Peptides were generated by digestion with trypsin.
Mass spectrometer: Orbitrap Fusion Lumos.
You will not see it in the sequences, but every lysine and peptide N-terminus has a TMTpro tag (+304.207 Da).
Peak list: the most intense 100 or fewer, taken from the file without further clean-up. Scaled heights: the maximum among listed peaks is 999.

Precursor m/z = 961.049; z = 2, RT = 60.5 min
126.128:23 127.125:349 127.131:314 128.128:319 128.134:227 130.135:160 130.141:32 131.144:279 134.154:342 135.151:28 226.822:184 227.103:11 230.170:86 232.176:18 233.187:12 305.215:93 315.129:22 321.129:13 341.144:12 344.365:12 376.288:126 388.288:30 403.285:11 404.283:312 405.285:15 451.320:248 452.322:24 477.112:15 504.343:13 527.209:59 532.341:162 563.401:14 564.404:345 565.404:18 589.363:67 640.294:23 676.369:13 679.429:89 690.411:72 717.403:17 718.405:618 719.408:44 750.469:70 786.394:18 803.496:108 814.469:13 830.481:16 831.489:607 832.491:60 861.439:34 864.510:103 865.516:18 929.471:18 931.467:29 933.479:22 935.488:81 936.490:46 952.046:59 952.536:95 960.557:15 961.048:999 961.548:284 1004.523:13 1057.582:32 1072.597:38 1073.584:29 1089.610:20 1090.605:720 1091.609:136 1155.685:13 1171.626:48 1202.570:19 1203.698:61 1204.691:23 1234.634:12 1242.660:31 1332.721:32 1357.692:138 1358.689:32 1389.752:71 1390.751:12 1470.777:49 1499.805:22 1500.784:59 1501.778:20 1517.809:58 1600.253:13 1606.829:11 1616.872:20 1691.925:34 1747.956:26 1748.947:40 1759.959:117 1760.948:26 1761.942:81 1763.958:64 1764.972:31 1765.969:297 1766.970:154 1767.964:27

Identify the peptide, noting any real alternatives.
VQGEIPENADLK
P(correct): 0.99
Also possible: none close

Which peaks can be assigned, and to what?
961.048: p(2+)
1090.605: y7
718.405: b4
831.489: b5
127.125: tag reporter
564.404: y2
134.154: tag reporter
128.128: tag reporter
127.131: tag reporter
404.283: b1
961.548: p(2+)+i
131.144: tag reporter
451.320: y1
128.134: tag reporter
532.341: b2
130.135: tag reporter
1357.692: b10
1091.609: y7+i
376.288: a1
803.496: a5
864.510: y5
952.536: p-NH3(2+)
305.215: intact tag
679.429: y3
690.411: a4
1389.752: y10
750.469: y4
589.363: b3
1203.698: y8
832.491: b5+i
1500.784: y11-NH3
527.209: internal PENAD
952.046: p-H2O(2+)
1517.809: y11
1470.777: b11
1171.626: b8
719.408: b4+i
1072.597: y7-H2O
130.141: tag reporter
1358.689: b10+i
1057.582: b7
1332.721: y9
1242.660: b9
1073.584: y7-NH3
135.151: tag reporter
452.322: y1+i
126.128: tag reporter
1204.691: y8+i
640.294: internal PENADL
315.129: internal QGE
1499.805: y11-H2O
1501.778: y11-NH3+i
565.404: y2+i
865.516: y5+i
405.285: b1+i
814.469: b5-NH3
504.343: a2
1390.751: y10+i
341.144: internal PEN
227.103: internal PE

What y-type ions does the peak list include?
y1, y2, y3, y4, y5, y7, y8, y9, y10 and y11.

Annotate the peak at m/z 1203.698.
The peak at m/z 1203.698 comes from y8, that is, the last 8 residues (IPENADLK), charge 1+.

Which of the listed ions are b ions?
b1, b2, b3, b4, b5, b7, b8, b9, b10 and b11.